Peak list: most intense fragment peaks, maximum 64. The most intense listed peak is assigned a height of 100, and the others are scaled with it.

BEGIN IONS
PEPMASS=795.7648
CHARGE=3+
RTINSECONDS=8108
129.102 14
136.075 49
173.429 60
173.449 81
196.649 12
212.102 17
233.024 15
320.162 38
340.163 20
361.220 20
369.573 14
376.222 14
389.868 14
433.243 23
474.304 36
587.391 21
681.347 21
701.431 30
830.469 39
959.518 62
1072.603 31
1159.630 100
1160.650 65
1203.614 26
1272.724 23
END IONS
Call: GVYLINNPNQISLEENILVSR
Est. probability: 0.99
Mods: none; Calculated monoisotopic mass: 2384.2700 Da; Error: +1.1 ppm; Intensity explained: 63%; Bond coverage: 11 of 20; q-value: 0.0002; Protein match: Tubulin polyglutamylase TTLL5 (Ttll5, Q8CHB8); Location: 189-209; Organism: Mus musculus; Neutral mass: 2384.273 Da; Order taken from the database: G1-Y3, I5-Q10, V19-R21
What each peak is: 129.102 -> a2; 136.075 -> imm(Y); 212.102 -> int(NP); 320.162 -> b3; 340.163 -> int(PNQ); 361.220 -> y3; 376.222 -> int(VYL); 433.243 -> b4; 474.304 -> y4; 587.391 -> y5; 701.431 -> y6; 830.469 -> y7; 959.518 -> y8; 1072.603 -> y9; 1159.630 -> y10; 1272.724 -> y11

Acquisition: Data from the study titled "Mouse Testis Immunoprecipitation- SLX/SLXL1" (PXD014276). Source species: Mus musculus. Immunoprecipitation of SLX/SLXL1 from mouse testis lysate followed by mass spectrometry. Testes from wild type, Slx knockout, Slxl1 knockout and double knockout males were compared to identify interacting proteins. Sample details: material: testis lysate; treatment: SLX/SLXL1 antibody immunoprecipitation. Digestion enzyme: trypsin. Tandem mass spectra were obtained by HCD.